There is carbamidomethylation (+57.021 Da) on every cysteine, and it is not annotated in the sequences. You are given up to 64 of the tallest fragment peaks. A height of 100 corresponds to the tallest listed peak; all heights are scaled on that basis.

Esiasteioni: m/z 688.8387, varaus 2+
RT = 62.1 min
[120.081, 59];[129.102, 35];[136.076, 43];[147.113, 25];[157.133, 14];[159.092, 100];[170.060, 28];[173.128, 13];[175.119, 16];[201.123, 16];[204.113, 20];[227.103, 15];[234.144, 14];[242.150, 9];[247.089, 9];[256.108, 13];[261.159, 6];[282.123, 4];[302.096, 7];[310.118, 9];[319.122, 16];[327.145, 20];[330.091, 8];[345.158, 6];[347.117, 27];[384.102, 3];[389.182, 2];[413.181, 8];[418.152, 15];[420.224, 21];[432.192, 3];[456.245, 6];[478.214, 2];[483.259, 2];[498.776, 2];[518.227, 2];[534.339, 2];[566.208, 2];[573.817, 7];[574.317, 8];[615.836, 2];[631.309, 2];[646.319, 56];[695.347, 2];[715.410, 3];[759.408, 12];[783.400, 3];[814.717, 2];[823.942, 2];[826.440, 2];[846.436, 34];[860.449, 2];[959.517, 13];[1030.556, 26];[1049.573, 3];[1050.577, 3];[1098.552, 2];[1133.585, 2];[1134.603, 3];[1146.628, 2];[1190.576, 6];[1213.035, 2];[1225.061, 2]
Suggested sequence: WCAISLPEWSK, 0.99
Modifications: only the fixed ones
Theoretical neutral mass: 1375.6595 Da
Explained intensity: 57%
Residues the ladder does not order: P7-E8
Annotated peaks:
129.102	y1-H2O
147.113	y1
159.092	immonium W
173.128	IS-CO internal
201.123	IS internal
227.103	PE internal
234.144	y2
319.122	a2
345.158	CAI internal
347.117	b2
413.181	PEW internal
418.152	b3
420.224	y3
432.192	CAIS internal
646.319	y5
759.408	y6
846.436	y7
959.517	y8
1030.556	y9
1190.576	y10

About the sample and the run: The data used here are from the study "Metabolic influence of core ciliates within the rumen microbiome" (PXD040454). Organism(s): Capra hircus. Sample details: material: rumen fluid. Proteolysis was carried out with trypsin. Run on Q Exactive HF.